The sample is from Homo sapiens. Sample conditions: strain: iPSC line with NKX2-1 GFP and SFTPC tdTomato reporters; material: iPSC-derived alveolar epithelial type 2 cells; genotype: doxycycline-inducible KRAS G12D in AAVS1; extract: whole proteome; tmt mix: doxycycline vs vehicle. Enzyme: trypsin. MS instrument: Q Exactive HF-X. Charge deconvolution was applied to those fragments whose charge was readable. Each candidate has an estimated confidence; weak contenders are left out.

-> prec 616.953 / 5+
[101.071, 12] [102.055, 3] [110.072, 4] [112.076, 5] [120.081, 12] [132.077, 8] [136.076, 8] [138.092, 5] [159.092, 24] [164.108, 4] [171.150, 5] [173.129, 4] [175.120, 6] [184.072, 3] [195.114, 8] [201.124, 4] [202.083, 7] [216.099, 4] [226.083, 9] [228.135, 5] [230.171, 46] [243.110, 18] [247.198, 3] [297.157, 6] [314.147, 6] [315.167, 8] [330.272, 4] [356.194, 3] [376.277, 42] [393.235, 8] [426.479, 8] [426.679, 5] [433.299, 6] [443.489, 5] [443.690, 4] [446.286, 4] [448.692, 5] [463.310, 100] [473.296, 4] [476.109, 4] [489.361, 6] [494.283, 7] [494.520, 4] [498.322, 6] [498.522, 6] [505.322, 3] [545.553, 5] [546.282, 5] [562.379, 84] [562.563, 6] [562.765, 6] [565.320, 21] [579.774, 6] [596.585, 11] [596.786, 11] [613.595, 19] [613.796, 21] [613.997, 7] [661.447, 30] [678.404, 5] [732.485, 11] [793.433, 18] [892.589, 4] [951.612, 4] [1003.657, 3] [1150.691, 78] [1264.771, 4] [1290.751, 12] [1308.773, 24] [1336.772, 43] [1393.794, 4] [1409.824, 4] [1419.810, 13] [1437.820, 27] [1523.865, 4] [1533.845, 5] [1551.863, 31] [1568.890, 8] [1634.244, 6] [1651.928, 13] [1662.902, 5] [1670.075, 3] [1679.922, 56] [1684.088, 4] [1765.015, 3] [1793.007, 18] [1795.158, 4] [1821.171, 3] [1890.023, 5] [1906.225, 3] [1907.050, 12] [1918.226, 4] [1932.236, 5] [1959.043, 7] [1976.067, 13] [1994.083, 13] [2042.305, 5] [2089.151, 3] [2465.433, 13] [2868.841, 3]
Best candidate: [+229.1629]-YTALDK[+229.1629]WTNQLNSLNQAVVSK[+229.1629], probability 0.99
Modifications: a TMT 6/10/11-plex tag on the N-terminus, a TMT 6/10/11-plex tag on K6 and a TMT 6/10/11-plex tag on K21
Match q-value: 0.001
Protein match: COP9 signalosome complex subunit 2 (COPS2, P61201)
Assignments:
* 376.28 = y1
* 463.31 = y2
* 562.38 = y3
* 661.45 = y4
* 732.49 = y5
* 393.24 = b1
* 494.28 = b2
* 565.32 = b3
* 678.40 = b4
* 793.43 = b5
* 1150.69 = b6
* 1336.77 = b7
* 1437.82 = b8
* 1551.86 = b9
* 1679.92 = b10
* 1793.01 = b11
* 1907.05 = b12
* 1994.08 = b13
* 446.29 = y2-NH3
* 1419.81 = b8-H2O
* 1533.85 = b9-H2O
* 1662.90 = b10-NH3
* 1890.02 = b12-NH3
* 1976.07 = b13-H2O
* 2089.15 = b14-H2O
* 1308.77 = a7
* 1409.82 = a8
* 1523.87 = a9
* 1651.93 = a10
* 1765.02 = a11
* 173.13 = internal SL-CO
* 184.07 = internal NS-H2O
* 201.12 = internal SL
* 202.08 = internal NS
* 216.10 = internal TN
* 228.14 = internal LN
* 243.11 = internal NQ
* 297.16 = internal LNS-H2O
* 314.15 = internal NQA
* 315.17 = internal LNS
* 356.19 = internal NQL
* 473.30 = internal DK[+229.1629]
* 101.07 = Imm-Q
* 136.08 = Imm-Y
* 159.09 = Imm-W
* 230.17 = whole tag